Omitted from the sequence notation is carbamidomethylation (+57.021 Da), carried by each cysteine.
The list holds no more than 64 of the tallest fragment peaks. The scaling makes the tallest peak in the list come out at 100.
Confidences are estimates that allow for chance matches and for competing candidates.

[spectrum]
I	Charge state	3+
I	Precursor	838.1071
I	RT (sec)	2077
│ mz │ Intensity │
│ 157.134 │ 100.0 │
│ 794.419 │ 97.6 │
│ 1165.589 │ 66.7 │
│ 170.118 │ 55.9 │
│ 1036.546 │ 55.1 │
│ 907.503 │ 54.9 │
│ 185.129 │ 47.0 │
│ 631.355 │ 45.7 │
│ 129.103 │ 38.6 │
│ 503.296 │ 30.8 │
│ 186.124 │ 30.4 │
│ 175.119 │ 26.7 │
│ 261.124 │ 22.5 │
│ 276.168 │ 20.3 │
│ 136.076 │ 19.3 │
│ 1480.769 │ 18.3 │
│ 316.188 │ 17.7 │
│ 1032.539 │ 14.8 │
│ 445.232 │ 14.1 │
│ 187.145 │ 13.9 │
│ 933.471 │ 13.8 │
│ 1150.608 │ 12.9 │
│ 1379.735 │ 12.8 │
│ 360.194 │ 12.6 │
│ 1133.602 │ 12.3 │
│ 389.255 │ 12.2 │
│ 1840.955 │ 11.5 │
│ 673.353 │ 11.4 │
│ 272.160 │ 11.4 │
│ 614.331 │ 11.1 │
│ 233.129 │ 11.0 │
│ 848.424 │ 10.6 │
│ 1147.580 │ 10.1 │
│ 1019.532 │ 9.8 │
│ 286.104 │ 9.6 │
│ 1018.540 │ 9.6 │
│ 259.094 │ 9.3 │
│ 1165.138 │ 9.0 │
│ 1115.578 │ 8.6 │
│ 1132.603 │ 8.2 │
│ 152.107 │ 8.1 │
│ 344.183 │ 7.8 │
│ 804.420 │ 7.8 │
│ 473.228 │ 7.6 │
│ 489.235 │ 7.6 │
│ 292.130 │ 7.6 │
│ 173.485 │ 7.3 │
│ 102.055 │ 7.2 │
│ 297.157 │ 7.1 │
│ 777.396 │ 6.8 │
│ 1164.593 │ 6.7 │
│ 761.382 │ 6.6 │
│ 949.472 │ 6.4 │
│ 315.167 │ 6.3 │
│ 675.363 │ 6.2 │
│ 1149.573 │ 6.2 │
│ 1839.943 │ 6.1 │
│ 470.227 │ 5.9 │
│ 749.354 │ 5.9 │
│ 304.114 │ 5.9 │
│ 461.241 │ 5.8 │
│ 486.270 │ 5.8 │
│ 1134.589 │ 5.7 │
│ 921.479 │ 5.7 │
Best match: ALSSEGKPYVTK(hib)EELYQNLTR [0.90]
PTMs: hydroxyisobutyrylation on K12
Theoretical neutral mass: 2511.2857 Da
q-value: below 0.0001
Protein's organism: Mus musculus
Order not fixed by the main ion series: A1-L2, S4-K7, P8-Y9, T11-K12
Annotation: imm(E) 102.055, imm(Y) 136.076, a2 157.134, y1 175.119, b2 185.129, y3-18^2 186.124, PY-28 internal 233.129, EE internal 259.094, PY internal 261.124, b3 272.160, y2 276.168, SSE-18 internal 286.104, YQ internal 292.130, EGK-18 internal 297.157, SSE internal 304.114, EGK internal 315.167, TK(hib) internal 316.188, K(hib)E internal 344.183, PYV internal 360.194, y3 389.255, TK(hib)E internal 445.232, PYVT internal 461.241, b5-18 470.227, K(hib)EE internal 473.228, y4-17 486.270, y4 503.296, y5-17 614.331, y5 631.355, b7 673.353, y6-17 777.396, y6 794.419, PYVTK(hib)E internal 804.420, y7 907.503, b9 933.471, y8-18 1018.540, b10 1032.539, y8 1036.546, b11-18 1115.578, y9-18 1147.580, y19^2 1164.593, y9 1165.589, y11 1480.769, y14 1839.943, y14 13C 1840.955

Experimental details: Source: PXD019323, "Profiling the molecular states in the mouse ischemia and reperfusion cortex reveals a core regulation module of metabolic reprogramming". The biological material was derived from Mus musculus. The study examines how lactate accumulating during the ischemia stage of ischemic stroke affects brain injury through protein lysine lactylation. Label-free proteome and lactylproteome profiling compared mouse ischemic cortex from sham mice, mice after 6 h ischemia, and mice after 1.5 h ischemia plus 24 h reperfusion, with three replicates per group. The digest was prepared with trypsin. Instrument: Q Exactive Plus; fragmentation: HCD.